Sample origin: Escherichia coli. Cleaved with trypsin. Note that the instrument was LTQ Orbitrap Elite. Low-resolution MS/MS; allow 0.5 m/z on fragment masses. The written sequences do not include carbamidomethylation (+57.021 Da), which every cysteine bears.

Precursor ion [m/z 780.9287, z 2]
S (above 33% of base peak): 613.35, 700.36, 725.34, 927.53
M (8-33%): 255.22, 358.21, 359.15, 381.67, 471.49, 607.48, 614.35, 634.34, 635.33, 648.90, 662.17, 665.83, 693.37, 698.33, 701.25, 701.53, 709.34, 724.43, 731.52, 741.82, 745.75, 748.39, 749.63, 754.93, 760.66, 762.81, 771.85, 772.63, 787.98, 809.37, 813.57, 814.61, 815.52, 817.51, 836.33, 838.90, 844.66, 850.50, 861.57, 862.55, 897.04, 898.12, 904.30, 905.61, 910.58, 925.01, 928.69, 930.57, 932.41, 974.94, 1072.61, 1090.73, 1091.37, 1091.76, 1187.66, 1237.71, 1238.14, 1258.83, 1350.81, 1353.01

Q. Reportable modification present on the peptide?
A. No, none.

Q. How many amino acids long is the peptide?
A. Length: 13 residues.

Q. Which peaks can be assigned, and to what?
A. 613.35: y5, 700.36: y6, 813.57: y7, 927.53: y8, 1090.73: y9, 1237.71: y10, 1350.81: y11, 724.43: y12(2+), 471.49: b4, 634.34: b5, 748.39: b6, 861.57: b7, 1258.83: b11, 910.58: y8-NH3, 1072.61: y9-H2O, 731.52: b6-NH3, 930.57: b8-H2O, 771.85: precursor-H2O(2+), 614.35: y5+i, 701.25: y6+i, 814.61: y7+i, 862.55: b7+i, 928.69: y8+i

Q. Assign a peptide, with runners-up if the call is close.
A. LPLFYNLSPVNQR 99%